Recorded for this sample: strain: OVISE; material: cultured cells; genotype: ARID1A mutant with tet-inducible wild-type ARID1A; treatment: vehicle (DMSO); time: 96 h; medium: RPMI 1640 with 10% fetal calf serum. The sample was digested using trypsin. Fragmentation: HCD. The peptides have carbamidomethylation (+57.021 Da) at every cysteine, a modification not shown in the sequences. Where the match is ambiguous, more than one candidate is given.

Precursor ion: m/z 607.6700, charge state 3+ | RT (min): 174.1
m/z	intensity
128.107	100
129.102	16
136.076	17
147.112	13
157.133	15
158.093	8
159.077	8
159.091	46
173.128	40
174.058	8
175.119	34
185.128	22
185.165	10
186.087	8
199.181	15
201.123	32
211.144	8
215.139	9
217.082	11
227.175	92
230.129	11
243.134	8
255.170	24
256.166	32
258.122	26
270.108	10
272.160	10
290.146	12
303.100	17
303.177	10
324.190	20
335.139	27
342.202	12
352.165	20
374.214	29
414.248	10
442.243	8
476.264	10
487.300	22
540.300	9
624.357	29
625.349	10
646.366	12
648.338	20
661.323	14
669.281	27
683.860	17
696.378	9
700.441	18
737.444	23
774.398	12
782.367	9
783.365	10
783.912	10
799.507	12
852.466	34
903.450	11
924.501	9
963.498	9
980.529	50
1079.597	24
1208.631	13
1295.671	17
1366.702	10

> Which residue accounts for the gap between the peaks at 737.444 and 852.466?
gap=115.022; residue=aspartate (D); residue mass=115.027

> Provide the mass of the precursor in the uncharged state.
Computed: 1819.988 Da. Method: (m/z − 1.00728) × 3.

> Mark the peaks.
a1 at 128.11, LA-CO internal at 157.13, y1-NH3 at 158.09, AS internal at 159.08, SL-CO internal at 173.13, y1 at 175.12, LA internal at 185.13, SL internal at 201.12, SE internal at 217.08, a2 at 227.18, b2 at 255.17, SLA internal at 272.16, y2 at 303.18, b3-H2O at 324.19, b3 at 342.20, y3 at 374.21, y4 at 487.30, y9(2+) at 540.30, y5 at 624.36, y11(2+) at 648.34, y12(2+) at 683.86, y6 at 737.44, y14(2+) at 783.91, y7 at 852.47, y8-NH3 at 963.50, y8 at 980.53, y9 at 1079.60, y10 at 1208.63, y11 at 1295.67, y12 at 1366.70

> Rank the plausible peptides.
[+42.0106]-LVSLASEVQDLHLAQR
Confidence in the match: confident, 99%